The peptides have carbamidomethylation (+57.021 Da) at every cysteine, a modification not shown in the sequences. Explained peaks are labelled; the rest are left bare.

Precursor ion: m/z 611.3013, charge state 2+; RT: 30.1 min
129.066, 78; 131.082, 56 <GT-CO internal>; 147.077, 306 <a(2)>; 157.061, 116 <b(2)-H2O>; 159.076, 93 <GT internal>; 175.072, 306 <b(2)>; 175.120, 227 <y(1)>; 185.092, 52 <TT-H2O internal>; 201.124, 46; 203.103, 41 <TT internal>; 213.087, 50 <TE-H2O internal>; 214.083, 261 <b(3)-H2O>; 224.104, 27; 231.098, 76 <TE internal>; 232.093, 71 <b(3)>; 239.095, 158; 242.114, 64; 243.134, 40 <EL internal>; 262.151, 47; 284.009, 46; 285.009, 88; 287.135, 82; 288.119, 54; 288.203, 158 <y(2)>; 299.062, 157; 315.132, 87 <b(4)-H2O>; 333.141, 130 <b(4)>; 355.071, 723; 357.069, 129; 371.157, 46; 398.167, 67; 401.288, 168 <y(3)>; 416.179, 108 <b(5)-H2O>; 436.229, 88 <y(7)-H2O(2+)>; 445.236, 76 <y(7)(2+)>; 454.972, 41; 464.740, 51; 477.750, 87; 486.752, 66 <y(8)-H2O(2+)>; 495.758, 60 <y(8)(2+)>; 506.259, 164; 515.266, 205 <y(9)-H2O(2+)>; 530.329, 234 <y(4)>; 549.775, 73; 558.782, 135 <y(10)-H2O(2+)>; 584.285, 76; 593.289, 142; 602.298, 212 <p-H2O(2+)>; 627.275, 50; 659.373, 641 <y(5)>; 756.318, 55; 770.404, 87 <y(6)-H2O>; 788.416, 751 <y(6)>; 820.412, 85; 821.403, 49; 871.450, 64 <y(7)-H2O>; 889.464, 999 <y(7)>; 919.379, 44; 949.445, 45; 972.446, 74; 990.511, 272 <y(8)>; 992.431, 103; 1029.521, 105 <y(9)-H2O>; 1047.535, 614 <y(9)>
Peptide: SSGTTEEELLR
Reliability: 99%
Modified residues: none; Calculated monoisotopic mass: 1220.5885 Da; Source protein: THAP domain-containing protein 11 (THAP11, Q96EK4); Protein positions: 249-259; Precursor neutral mass: 1220.588 Da; Residues whose order the peaks leave open: none

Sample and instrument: Sample species: Homo sapiens. Fragment ions were generated by HCD.